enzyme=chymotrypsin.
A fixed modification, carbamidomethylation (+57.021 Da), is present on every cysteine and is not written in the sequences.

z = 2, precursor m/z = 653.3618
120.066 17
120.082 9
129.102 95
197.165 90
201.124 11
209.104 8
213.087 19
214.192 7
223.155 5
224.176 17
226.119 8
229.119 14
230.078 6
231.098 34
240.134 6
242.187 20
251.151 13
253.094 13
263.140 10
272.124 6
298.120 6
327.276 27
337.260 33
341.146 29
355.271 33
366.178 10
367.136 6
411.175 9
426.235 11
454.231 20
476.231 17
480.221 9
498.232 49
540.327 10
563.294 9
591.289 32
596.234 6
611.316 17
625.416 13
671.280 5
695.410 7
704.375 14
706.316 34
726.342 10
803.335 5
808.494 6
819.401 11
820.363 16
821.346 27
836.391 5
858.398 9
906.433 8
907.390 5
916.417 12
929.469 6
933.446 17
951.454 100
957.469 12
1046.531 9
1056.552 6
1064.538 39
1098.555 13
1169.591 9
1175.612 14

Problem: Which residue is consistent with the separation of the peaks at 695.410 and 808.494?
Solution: Taking the difference yields 113.084, in agreement with leucine or isoleucine (L/I), residue mass 113.084.

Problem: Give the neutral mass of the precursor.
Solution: A neutral mass of 1304.709 Da follows from (m/z − 1.00728) × 2.

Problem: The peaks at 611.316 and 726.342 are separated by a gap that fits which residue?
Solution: The gap amounts to 115.026; the matching residue is aspartate (D) at residue mass 115.027.

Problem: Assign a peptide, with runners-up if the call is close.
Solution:
1. KILPQDLHDNL	0.99

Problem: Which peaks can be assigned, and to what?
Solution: {"214.192": "a2", "224.176": "b2-H2O", "229.119": "y2-NH3", "242.187": "b2", "327.276": "a3", "337.260": "b3-H2O", "341.146": "internal PQD", "355.271": "b3", "366.178": "internal DLH", "367.136": "internal HDN", "454.231": "internal LPQD", "476.231": "y8^2", "480.221": "y4-H2O", "498.232": "y4", "591.289": "internal PQDLH", "611.316": "y5", "695.410": "b6", "706.316": "internal PQDLHD", "726.342": "y6", "808.494": "b7", "836.391": "y7-H2O", "933.446": "y8-H2O", "951.454": "y8", "1046.531": "y9-H2O", "1064.538": "y9"}

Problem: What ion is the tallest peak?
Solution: m/z 951.454 = y8; the last 8 residues (PQDLHDNL), charge 1+.

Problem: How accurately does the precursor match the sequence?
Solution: The deviation from the calculated m/z of 653.3617 is +0.2 ppm.